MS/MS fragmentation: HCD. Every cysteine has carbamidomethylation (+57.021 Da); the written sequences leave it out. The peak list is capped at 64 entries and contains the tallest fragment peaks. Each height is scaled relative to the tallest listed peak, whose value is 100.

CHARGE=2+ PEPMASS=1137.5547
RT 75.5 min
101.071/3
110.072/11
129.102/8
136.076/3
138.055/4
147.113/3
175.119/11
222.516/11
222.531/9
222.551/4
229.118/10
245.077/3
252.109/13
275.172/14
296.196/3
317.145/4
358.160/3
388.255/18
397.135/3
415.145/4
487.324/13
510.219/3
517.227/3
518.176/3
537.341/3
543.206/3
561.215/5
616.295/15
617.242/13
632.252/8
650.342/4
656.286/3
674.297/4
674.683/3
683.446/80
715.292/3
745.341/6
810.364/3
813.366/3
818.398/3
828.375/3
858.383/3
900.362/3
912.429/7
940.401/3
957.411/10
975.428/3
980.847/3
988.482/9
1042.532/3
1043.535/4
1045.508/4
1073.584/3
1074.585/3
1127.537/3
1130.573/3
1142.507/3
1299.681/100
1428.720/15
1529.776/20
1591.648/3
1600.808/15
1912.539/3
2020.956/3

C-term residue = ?
The residue is lysine (K).

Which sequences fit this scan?
IDESTQATEPECMVPVVLGAK [very strong]

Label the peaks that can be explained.
- y1+, 147.113
- y3+, 275.172
- y4+, 388.255
- y5+, 487.324
- y7+, 683.446
- y10+, 1073.584
- y12+, 1299.681
- y12++, 650.342
- y13+, 1428.720
- y14+, 1529.776
- y15+, 1600.808
- b2+, 229.118
- b3+, 358.160
- b6+, 674.297
- b7+, 745.341
- b9+, 975.428
- b14+, 1591.648
- y1-H2O+, 129.102
- b6-H2O+, 656.286
- b8-H2O+, 828.375
- b9-H2O+, 957.411
- int(DE), 245.077
- int(VPV), 296.196
- int(STQ), 317.145
- int(PECM), 518.176
- int(PVVLGA), 537.341
- int(PECMV), 617.242
- immonium Q, 101.071
- y10+ isotope, 1074.585

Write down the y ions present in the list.
y1, y3, y4, y5, y7, y10, y12, y13, y14 and y15.

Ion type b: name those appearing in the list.
b2, b3, b6, b7, b9 and b14.

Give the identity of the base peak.
m/z 1299.681 is due to y12+, that is, the last 12 residues (PECMVPVVLGAK), charge 1+.

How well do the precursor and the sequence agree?
Theoretical m/z 1137.5532; mass error +1.3 ppm.